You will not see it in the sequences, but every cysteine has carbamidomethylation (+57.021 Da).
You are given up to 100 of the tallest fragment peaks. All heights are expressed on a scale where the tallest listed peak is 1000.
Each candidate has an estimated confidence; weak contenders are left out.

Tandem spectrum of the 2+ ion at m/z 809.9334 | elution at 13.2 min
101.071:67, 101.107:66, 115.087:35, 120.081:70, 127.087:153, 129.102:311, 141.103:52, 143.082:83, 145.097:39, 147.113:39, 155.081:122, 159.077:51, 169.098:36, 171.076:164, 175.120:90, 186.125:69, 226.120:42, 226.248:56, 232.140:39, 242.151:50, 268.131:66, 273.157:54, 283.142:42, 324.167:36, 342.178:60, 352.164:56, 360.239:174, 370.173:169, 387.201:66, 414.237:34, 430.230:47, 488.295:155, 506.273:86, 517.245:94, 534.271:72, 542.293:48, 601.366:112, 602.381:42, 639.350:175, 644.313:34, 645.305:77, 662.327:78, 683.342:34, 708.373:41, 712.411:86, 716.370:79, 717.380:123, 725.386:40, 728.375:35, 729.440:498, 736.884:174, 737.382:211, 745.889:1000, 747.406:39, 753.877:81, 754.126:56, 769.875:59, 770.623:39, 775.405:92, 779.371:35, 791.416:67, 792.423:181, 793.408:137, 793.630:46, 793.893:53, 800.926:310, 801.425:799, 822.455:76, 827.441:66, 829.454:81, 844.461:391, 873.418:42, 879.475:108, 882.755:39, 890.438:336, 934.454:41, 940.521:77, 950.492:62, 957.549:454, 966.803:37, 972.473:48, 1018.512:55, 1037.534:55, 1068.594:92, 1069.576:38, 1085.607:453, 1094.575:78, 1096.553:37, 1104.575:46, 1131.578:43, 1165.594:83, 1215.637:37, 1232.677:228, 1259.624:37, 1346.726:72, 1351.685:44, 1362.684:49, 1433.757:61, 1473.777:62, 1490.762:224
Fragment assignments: 147.11 y1, 360.24 y3, 488.30 y4, 729.44 y6, 844.46 y7, 957.55 y8, 1085.61 y9, 1232.68 y10, 1346.73 y11, 1433.76 y12, 717.38 y12^2+, 1490.76 y13, 745.89 y13^2+, 186.13 b2, 273.16 b3, 387.20 b4, 534.27 b5, 662.33 b6, 775.41 b7, 890.44 b8, 1018.51 b9, 1131.58 b10, 1259.62 b11, 736.88 b13^2+, 129.10 y1-H2O, 712.41 y6-NH3, 827.44 y7-NH3, 940.52 y8-NH3, 1068.59 y9-NH3, 1215.64 y10-NH3, 708.37 y12-H2O^2+, 737.38 y13-NH3^2+, 169.10 b2-NH3, 370.17 b4-NH3, 517.25 b5-NH3, 644.31 b6-H2O, 645.31 b6-NH3, 873.42 b8-NH3, 728.38 b13-NH3^2+, 101.11 a1, 506.27 a5, 800.93 precursor-H2O^2+, 801.43 precursor-NH3^2+, 242.15 internal QL, 101.07 Q immonium, 120.08 F immonium
Candidate: KGSNFQLDQLQGRK (prob. 0.99)
Modifications: none
Elemental formula: C69H115N23O22
Precursor error: -4.0 ppm
Residues the ladder does not order: G12-R13

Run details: Digestion protease: trypsin. Data were collected on Orbitrap Exploris 480.